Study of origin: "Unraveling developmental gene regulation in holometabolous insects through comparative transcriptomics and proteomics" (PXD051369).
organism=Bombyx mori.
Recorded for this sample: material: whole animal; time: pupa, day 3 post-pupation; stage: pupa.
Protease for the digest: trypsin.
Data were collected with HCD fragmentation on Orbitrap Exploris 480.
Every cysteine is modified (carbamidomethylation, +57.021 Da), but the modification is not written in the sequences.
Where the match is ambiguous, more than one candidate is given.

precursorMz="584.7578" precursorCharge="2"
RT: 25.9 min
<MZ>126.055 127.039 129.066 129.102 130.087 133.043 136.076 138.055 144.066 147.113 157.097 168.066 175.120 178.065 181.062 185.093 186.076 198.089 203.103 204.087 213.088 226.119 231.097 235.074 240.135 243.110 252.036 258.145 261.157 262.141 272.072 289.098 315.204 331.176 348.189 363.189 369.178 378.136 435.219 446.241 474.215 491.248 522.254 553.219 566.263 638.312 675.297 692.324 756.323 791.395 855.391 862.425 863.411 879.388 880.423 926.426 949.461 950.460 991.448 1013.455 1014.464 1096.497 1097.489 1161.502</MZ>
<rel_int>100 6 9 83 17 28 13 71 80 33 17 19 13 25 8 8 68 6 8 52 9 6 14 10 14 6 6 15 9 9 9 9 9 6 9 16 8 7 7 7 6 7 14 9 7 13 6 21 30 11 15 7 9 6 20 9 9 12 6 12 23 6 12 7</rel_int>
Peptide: CQNQFQTDK 0.99
Mods: only the fixed ones
Calculated mass: 1167.4979 Da
Matched intensity: 22%
Bonds covered: 6 of 8
Measured neutral mass: 1167.501 Da
Order not shown by the fragments: C1-Q2, N3-Q4
What each peak is: 129.102 y1-H2O; 130.087 y1-NH3; 133.043 a1; 147.113 y1; 262.141 y2; 272.072 b2-NH3; 289.098 b2; 363.189 y3; 491.248 y4; 638.312 y5; 880.423 y7; 991.448 y8-NH3